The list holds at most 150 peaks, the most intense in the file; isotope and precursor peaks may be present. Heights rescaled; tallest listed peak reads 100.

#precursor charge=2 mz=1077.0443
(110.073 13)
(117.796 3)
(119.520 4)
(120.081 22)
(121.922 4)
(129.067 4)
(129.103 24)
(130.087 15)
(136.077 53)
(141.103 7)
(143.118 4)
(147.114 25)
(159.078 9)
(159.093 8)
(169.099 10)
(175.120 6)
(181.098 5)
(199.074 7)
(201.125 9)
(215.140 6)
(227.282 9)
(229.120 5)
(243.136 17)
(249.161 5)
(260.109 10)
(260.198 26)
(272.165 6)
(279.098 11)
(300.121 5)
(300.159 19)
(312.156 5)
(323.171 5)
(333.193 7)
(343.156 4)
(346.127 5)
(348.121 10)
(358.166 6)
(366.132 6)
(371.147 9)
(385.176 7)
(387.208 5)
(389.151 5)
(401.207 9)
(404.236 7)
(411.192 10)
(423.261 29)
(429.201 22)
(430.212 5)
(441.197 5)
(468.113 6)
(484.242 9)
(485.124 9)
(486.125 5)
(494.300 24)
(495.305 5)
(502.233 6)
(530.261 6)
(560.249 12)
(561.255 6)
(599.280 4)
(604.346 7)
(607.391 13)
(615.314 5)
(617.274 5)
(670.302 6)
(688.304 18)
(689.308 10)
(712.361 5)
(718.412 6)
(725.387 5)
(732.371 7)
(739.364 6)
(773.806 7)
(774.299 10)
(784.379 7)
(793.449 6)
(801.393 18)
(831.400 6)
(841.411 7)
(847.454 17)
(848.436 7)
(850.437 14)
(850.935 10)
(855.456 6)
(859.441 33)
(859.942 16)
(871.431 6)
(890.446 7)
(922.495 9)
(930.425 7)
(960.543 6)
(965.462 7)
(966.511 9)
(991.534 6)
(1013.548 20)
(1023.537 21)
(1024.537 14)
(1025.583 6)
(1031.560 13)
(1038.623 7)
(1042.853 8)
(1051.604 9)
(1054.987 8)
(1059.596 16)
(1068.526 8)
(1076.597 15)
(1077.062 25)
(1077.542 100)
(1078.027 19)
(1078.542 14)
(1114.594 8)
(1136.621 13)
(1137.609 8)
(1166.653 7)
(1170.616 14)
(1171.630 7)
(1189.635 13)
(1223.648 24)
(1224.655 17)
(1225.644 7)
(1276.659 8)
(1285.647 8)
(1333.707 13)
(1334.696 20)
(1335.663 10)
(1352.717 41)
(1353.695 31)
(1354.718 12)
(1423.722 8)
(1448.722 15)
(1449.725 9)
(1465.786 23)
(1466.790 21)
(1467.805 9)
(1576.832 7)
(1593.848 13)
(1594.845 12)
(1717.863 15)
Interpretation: ADLEMQIESLTEE[Carbamidomethyl]LAYLK
Assignment confidence: 0.75
Could also be: ADLEMQIESLTE[Carbamidomethyl]ELAYLK [0.10]
Protein match: Keratin, type I cytoskeletal 10 (KRT10, P13645) | Residues: 267-284 | Protein's organism: Homo sapiens
Ion assignments for the first candidate:
  147.114 y1
  260.198 y2
  423.261 y3
  494.300 y4
  607.391 y5
  793.449 y6
  922.495 y7
  1023.537 y8
  1136.621 y9
  1223.648 y10
  1352.717 y11
  1465.786 y12
  1593.848 y13
  300.159 b3
  429.201 b4
  560.249 b5
  688.304 b6
  801.393 b7
  930.425 b8
  129.103 y1-H2O
  130.087 y1-NH3
  1334.696 y11-H2O
  1335.663 y11-NH3
  1576.832 y13-NH3
  411.192 b4-H2O
  670.302 b6-H2O
  159.078 a2
  272.165 a3
  401.207 a4
  1068.526 parent-NH3^2
  201.125 int(SL)
  215.140 int(LT)
  229.120 int(DL)
  243.136 int(LE)
  260.109 int(MQ)
  389.151 int(EMQ)
  502.233 int(LEMQ)
  136.077 imm Y
  495.305 y4 isotope
  561.255 b5 isotope
  689.308 b6 isotope
  1024.537 y8 isotope
  1224.655 y10 isotope
  1466.790 y12 isotope
  1467.805 y12 2nd isotope
  1594.845 y13 isotope

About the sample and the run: The sample was taken from Homo sapiens. Sample conditions: material: RNA pull-down eluate; treatment: bait: biotinylated sense HILPS RNA. Cleavage enzyme: trypsin. Data were collected with HCD fragmentation on Q Exactive.